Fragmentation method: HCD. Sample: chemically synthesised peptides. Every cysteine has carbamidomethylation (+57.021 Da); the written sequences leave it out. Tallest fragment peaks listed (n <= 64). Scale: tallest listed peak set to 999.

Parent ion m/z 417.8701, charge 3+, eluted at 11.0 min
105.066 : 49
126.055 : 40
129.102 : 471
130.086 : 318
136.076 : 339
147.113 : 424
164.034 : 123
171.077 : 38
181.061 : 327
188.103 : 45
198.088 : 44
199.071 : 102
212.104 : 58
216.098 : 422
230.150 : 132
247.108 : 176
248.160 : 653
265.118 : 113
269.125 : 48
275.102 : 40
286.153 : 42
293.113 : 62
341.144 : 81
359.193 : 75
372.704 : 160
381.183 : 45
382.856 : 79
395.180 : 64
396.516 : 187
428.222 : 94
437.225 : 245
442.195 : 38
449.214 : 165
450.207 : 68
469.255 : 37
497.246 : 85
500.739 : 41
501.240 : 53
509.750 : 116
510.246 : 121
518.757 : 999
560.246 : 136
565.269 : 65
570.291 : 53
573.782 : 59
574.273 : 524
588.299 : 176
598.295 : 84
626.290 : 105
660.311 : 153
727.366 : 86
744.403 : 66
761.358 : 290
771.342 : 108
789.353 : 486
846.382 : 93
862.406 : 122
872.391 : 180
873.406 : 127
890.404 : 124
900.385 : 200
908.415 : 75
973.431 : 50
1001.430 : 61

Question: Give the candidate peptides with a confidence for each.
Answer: SQYERPNETK
Chance of being right: 99%

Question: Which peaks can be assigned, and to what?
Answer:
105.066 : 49 none
126.055 : 40 none
129.102 : 471 y1-H2O
130.086 : 318 y1-NH3
136.076 : 339 Imm-Y
147.113 : 424 y1
164.034 : 123 none
171.077 : 38 none
181.061 : 327 none
188.103 : 45 a2
198.088 : 44 b2-H2O
199.071 : 102 b2-NH3
212.104 : 58 internal-PN
216.098 : 422 b2
230.150 : 132 y2-H2O
247.108 : 176 none
248.160 : 653 y2
265.118 : 113 internal-YE-CO
269.125 : 48 none
275.102 : 40 internal-YE-H2O
286.153 : 42 internal-ER
293.113 : 62 internal-YE
341.144 : 81 internal-PNE
359.193 : 75 y3-H2O
372.704 : 160 y6++
381.183 : 45 b6++
382.856 : 79 none
395.180 : 64 none
396.516 : 187 none
428.222 : 94 y7-H2O++
437.225 : 245 y7++
442.195 : 38 internal-PNET
449.214 : 165 internal-YER
450.207 : 68 none
469.255 : 37 none
497.246 : 85 internal-ERPN
500.739 : 41 none
501.240 : 53 none
509.750 : 116 y8-H2O++
510.246 : 121 y8-NH3++
518.757 : 999 y8++
560.246 : 136 none
565.269 : 65 none
570.291 : 53 y5-H2O
573.782 : 59 y9-H2O++
574.273 : 524 y9-NH3++
588.299 : 176 y5
598.295 : 84 none
626.290 : 105 none
660.311 : 153 none
727.366 : 86 none
744.403 : 66 y6
761.358 : 290 b6
771.342 : 108 none
789.353 : 486 none
846.382 : 93 none
862.406 : 122 none
872.391 : 180 none
873.406 : 127 none
890.404 : 124 none
900.385 : 200 none
908.415 : 75 none
973.431 : 50 none
1001.430 : 61 none

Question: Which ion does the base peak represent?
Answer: The peak at m/z 518.757 is assigned to y8++, which represents the last 8 residues (YERPNETK), charge 2+.